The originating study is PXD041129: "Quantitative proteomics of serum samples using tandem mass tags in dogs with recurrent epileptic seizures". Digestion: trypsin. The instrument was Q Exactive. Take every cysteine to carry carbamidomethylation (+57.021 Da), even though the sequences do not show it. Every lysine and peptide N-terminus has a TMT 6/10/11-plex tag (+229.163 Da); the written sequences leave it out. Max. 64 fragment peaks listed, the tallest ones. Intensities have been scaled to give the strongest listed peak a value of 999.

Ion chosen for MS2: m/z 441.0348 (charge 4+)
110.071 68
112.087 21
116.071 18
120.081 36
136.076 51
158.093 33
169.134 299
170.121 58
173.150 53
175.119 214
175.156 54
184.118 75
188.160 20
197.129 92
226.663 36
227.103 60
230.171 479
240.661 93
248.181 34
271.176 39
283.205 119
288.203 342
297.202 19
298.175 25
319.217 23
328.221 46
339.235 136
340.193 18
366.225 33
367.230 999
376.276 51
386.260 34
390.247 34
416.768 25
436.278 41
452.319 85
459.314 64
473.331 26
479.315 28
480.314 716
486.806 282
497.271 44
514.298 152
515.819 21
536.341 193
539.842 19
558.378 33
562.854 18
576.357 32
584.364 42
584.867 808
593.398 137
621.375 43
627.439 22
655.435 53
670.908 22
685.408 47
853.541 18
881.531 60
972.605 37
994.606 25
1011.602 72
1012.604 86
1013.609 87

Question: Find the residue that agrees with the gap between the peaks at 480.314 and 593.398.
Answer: A difference of 113.084 is observed; it matches leucine or isoleucine (L/I), residue mass 113.084.

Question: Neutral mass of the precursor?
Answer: Take the m/z, subtract 1.00728, multiply what remains by 4, and you get 1760.110 Da.

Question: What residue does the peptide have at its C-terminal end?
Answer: R (arginine).

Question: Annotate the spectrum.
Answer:
y1+ +R 175.12
y2+ +I 288.20
y4+ +PE 514.30
y5++ +K 436.28
y6+ +T 972.61
y6++ 486.81
y7++ +V 536.34
y8++ +P 584.87
y8+++ 390.25
b1+ +H 367.23
b1++ 184.12
b2+ +L 480.31
b2++ 240.66
b3+ +L 593.40
b3++ 297.20
y1-NH3+ 158.09
y2-NH3+ 271.18
y4-NH3+ 497.27
y5-H2O+ 853.54
y8-NH3++ 576.36
b5-H2O++ 386.26
a1+ 339.24
a2+ 452.32
int PV-CO 169.13
int PV 197.13
int PE 227.10
int PVT 298.18
int TK 459.31
int VTK 558.38
int KPE 584.36
int PVTK 655.44
int TKPE 685.41
int PVTKPE 881.53
H immonium 110.07
R-NH3 immonium 112.09
whole tag 230.17

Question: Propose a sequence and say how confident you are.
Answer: {"HLLPVTKPEIR": 0.99}

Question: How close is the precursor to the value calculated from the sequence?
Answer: We calculate m/z 441.0342, so the error is +1.3 ppm.

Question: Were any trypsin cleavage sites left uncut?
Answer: None were missed.

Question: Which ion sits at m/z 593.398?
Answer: The peak at m/z 593.398 is the ion b3+, which here means the first 3 residues (HLL), charge 1+.

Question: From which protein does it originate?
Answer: Complement C5 (C5, A0A8I3NVC1), residues 755 to 765 (shared; other genes: 1).